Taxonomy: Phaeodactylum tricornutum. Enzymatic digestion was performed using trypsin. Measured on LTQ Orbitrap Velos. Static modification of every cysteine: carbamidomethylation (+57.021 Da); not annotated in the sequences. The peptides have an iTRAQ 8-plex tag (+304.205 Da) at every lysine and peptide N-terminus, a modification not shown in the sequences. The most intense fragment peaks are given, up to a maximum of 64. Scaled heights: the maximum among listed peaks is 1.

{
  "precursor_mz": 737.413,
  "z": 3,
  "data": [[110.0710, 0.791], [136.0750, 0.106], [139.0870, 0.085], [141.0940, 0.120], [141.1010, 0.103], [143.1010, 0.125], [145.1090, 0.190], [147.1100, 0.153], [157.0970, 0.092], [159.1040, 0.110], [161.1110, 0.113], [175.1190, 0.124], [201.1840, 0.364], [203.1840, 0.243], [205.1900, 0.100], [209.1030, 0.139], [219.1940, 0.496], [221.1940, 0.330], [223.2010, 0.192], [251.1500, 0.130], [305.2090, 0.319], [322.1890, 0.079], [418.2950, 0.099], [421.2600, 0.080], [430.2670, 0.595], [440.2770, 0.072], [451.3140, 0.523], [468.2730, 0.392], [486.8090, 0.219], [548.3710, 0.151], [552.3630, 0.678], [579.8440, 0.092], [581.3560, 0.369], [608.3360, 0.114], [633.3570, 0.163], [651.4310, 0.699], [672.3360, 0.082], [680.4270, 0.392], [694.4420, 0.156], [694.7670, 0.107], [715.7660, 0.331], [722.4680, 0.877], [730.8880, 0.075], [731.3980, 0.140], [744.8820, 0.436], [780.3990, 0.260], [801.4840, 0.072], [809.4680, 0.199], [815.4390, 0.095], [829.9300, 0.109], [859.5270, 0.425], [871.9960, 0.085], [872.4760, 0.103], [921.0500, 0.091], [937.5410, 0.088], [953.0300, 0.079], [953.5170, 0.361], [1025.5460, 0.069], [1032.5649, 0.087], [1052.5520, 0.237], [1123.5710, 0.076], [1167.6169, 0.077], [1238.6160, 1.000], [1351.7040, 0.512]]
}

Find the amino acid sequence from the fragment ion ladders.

The precursor's neutral mass is 2209.217 Da, given m/z 737.413 and charge 3+.

Beginning at water plus a proton (19.018), read the y ions from the C-terminus:
y1 451.3140: +432.2962 = K(+304.21)
y2 552.3630: +101.0490 = T
y3 651.4310: +99.0680 = V
y4 722.4680: +71.0370 = A
y5 859.5270: +137.0590 = H
Whole peptide (MH+) minus the last y ion: 1350.70 = a stretch of undetermined residues

b ladder (N-terminus first), start = proton (1.007):
b1 468.2730: +467.2657 = Y with the terminal +304.21
b2 581.3560: +113.0830 = L/I
b3 680.4270: +99.0710 = V
b4 809.4680: +129.0410 = E
b6 1052.5520: +243.0840 = a gap (could be D + Q, or E + N, or G + W, in either order)
b? 1238.6160: +186.0640 = a gap (could be W, or A + D, or E + G, in either order)
b? 1351.7040: +113.0880 = L/I

Reading, N- to C-terminus: YLVE[gap 243.0840][gap 186.0640]LHAVTK (unresolved stretches are given as masses). Leu and Ile weigh the same, so both are written L.

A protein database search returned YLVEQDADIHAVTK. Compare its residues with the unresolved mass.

The gap of 243.0840 is QD, calculated 243.086.
The gap of 186.0640 is AD, calculated 186.064.
Peptide mass: 2209.220 Da (calculated).

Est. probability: 99%
Assignments: 1238.6160 b8, 722.4680 y4, 110.0710 immonium H, 651.4310 y3, 552.3630 y2, 430.2670 y5^2, 451.3140 y1, 1351.7040 b9, 744.8820 b10^2, 859.5270 y5, 468.2730 b1, 680.4270 b3, 581.3560 b2, 305.2090 whole tag, 780.3990 b11^2, 1052.5520 b6, 486.8090 y6^2, 809.4680 b4, 209.1030 internal-HA, 251.1500 internal-IH, 829.9300 b12^2, 136.0750 immonium Y, 815.4390 y12^2, 579.8440 y8^2, 421.2600 y5-H2O^2, 440.2770 a1